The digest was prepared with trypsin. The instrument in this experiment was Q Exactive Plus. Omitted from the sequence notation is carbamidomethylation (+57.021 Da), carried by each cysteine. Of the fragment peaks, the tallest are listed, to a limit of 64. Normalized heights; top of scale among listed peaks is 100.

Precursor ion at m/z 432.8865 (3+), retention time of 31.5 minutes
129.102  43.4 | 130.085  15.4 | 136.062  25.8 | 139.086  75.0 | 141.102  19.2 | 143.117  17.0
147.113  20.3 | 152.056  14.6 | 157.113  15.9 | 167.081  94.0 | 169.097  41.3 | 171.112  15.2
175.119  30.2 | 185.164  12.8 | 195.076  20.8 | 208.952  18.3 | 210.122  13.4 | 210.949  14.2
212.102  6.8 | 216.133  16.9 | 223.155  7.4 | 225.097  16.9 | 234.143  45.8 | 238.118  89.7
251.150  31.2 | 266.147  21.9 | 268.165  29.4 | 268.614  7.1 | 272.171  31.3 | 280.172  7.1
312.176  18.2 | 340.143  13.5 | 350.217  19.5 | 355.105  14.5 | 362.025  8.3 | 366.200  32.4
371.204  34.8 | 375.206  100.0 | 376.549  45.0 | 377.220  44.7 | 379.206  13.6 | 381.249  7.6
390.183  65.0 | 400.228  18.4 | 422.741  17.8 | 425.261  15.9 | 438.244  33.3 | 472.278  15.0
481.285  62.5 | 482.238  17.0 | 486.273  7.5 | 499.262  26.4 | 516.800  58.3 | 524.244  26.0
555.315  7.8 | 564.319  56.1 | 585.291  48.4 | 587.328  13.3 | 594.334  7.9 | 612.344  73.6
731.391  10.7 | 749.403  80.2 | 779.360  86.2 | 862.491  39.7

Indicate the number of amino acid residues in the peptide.
A total of 11 residues.

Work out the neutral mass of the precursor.
That works out to 1295.638 Da: (m/z − 1.00728) × 3.

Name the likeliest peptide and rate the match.
S[+79.9663]PAVLHLQHSK
How sure: 99%
Other contenders: none in contention

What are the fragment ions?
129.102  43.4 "y1-H2O+" | 130.085  15.4 "y1-NH3+" | 136.062  25.8 "n/a" | 139.086  75.0 "n/a" | 141.102  19.2 "internal-PA-CO" | 143.117  17.0 "internal-AV-CO"
147.113  20.3 "y1+" | 152.056  14.6 "n/a" | 157.113  15.9 "n/a" | 167.081  94.0 "b2-H3PO4+" | 169.097  41.3 "internal-PA" | 171.112  15.2 "internal-AV"
175.119  30.2 "n/a" | 185.164  12.8 "n/a" | 195.076  20.8 "n/a" | 208.952  18.3 "n/a" | 210.122  13.4 "n/a" | 210.949  14.2 "n/a"
212.102  6.8 "n/a" | 216.133  16.9 "y2-H2O+" | 223.155  7.4 "internal-LH-CO" | 225.097  16.9 "internal-HS" | 234.143  45.8 "y2+" | 238.118  89.7 "b3-H3PO4+"
251.150  31.2 "internal-LH" | 266.147  21.9 "n/a" | 268.165  29.4 "internal-PAV" | 268.614  7.1 "n/a" | 272.171  31.3 "n/a" | 280.172  7.1 "n/a"
312.176  18.2 "n/a" | 340.143  13.5 "n/a" | 350.217  19.5 "internal-VLH" | 355.105  14.5 "n/a" | 362.025  8.3 "n/a" | 366.200  32.4 "y6-H2O++"
371.204  34.8 "y3+" | 375.206  100.0 "y6++" | 376.549  45.0 "n/a" | 377.220  44.7 "y10+++" | 379.206  13.6 "internal-HLQ" | 381.249  7.6 "internal-PAVL"
390.183  65.0 "n/a" | 400.228  18.4 "precursor-H3PO4+++" | 422.741  17.8 "y7-H2O++" | 425.261  15.9 "n/a" | 438.244  33.3 "n/a" | 472.278  15.0 "y8-H2O++"
481.285  62.5 "y8++" | 482.238  17.0 "y4-NH3+" | 486.273  7.5 "n/a" | 499.262  26.4 "y4+" | 516.800  58.3 "y9++" | 524.244  26.0 "n/a"
555.315  7.8 "n/a" | 564.319  56.1 "n/a" | 585.291  48.4 "n/a" | 587.328  13.3 "b6-H3PO4+" | 594.334  7.9 "y5-H2O+" | 612.344  73.6 "y5+"
731.391  10.7 "y6-H2O+" | 749.403  80.2 "y6+" | 779.360  86.2 "n/a" | 862.491  39.7 "y7+"